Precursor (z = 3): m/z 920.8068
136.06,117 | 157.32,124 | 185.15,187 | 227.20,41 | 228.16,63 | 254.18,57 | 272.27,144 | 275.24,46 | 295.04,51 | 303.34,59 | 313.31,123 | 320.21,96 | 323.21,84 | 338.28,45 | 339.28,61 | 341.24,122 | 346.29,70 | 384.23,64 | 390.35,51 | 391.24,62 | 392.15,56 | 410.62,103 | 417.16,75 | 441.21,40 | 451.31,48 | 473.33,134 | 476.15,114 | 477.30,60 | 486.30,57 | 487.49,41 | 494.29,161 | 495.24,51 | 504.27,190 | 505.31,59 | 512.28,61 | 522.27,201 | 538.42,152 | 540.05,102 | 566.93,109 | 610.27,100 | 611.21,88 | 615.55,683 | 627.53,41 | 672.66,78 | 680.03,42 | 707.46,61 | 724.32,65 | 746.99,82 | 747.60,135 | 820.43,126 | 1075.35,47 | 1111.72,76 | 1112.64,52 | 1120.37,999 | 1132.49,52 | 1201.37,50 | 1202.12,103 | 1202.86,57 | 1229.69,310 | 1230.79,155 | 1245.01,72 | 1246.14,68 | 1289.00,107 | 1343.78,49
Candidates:
1. LASSYPSQAGVALTANPGPSAPLHSNPR, probability 99%
Bonds covered: 8 of 27
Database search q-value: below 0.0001
Source protein: Isoform 2 of C-terminal-binding protein 2 (Ctbp2, P56546-2)
Protein positions: 452-479
Measured neutral mass: 2759.399 Da
Fragment annotation:
136.06,117 immonium Y | 157.32,124 ? | 185.15,187 b2 | 227.20,41 ? | 228.16,63 ? | 254.18,57 ? | 272.27,144 y2 or b3 | 275.24,46 ? | 295.04,51 ? | 303.34,59 ? | 313.31,123 ? | 320.21,96 ? | 323.21,84 ? | 338.28,45 ? | 339.28,61 ? | 341.24,122 b4-H2O | 346.29,70 ? | 384.23,64 ? | 390.35,51 ? | 391.24,62 ? | 392.15,56 ? | 410.62,103 ? | 417.16,75 ? | 441.21,40 ? | 451.31,48 ? | 473.33,134 y4 | 476.15,114 ? | 477.30,60 ? | 486.30,57 ? | 487.49,41 ? | 494.29,161 a5 | 495.24,51 ? | 504.27,190 b5-H2O | 505.31,59 b5-H2O isotope | 512.28,61 ? | 522.27,201 b5 | 538.42,152 y10++ | 540.05,102 ? | 566.93,109 y11++ or b12++ | 610.27,100 y5 | 611.21,88 ? | 615.55,683 y12++ | 627.53,41 ? | 672.66,78 ? | 680.03,42 ? | 707.46,61 ? | 724.32,65 ? | 746.99,82 ? | 747.60,135 ? | 820.43,126 y7 | 1075.35,47 ? | 1111.72,76 ? | 1112.64,52 ? | 1120.37,999 y23++ | 1132.49,52 ? | 1201.37,50 ? | 1202.12,103 ? | 1202.86,57 ? | 1229.69,310 y12 | 1230.79,155 y12 isotope | 1245.01,72 ? | 1246.14,68 ? | 1289.00,107 y26++ | 1343.78,49 y13

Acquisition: The analysed material came from Mus musculus. Proteins were subjected to digestion with trypsin. Measured on Orbitrap Fusion Lumos (HCD). MS2 resolution: low (0.5 m/z tolerance).